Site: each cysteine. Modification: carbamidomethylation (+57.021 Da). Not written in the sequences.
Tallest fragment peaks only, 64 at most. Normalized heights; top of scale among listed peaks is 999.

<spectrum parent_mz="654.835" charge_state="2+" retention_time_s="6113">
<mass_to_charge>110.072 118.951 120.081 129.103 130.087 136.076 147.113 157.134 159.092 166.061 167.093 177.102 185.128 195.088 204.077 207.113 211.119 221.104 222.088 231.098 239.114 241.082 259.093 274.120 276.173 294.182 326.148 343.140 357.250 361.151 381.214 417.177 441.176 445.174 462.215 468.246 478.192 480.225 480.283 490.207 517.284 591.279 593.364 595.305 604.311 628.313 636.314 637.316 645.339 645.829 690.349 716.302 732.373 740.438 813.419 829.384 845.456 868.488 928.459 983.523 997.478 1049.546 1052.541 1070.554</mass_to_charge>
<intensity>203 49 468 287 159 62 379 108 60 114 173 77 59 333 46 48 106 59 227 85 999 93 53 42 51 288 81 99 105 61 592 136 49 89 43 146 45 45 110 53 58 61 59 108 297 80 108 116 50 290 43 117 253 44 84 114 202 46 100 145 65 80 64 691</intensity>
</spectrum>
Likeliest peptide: THSDQFLVSFK
Chance of being right: 99%
PTMs: none
Chemical formula: C60H89N15O18
Theoretical neutral mass: 1307.6510 Da
Matched intensity: 63%
Bonds covered: 10 of 10
Neutral mass: 1307.655 Da
Residues the ladder does not order: none
Peak assignments: 110.07 (immonium H) | 120.08 (immonium F) | 129.10 (y1-H2O) | 130.09 (y1-NH3) | 147.11 (y1) | 211.12 (a2) | 221.10 (b2-H2O) | 239.11 (b2) | 276.17 (y2-H2O) | 294.18 (y2) | 326.15 (b3) | 381.21 (y3) | 441.18 (b4) | 478.19 (internal-SDQF) | 480.28 (y4) | 593.36 (y5) | 595.31 (y10-H2O++) | 604.31 (y10++) | 645.83 (precursor-H2O++) | 716.30 (b6) | 740.44 (y6) | 829.38 (b7) | 868.49 (y7) | 928.46 (b8) | 983.52 (y8) | 997.48 (b9-H2O) | 1052.54 (y9-H2O) | 1070.55 (y9)
Looks chimeric with: EEGFLSQCPIK, 2+, precursor 654.32. Ions: 259.09 (b2) | 357.25 (y3) | 517.28 (y4) | 645.34 (y5) | 732.37 (y6) | 845.46 (y7) | 1049.55 (y9)

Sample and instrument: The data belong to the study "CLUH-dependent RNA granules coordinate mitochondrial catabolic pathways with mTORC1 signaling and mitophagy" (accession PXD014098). Derived from Mus musculus. Conditions of this sample: material: primary hepatocytes; genotype: liver-specific Cluh knockout. Digestion protease: trypsin. Precursors were fragmented using HCD; instrument: Q Exactive.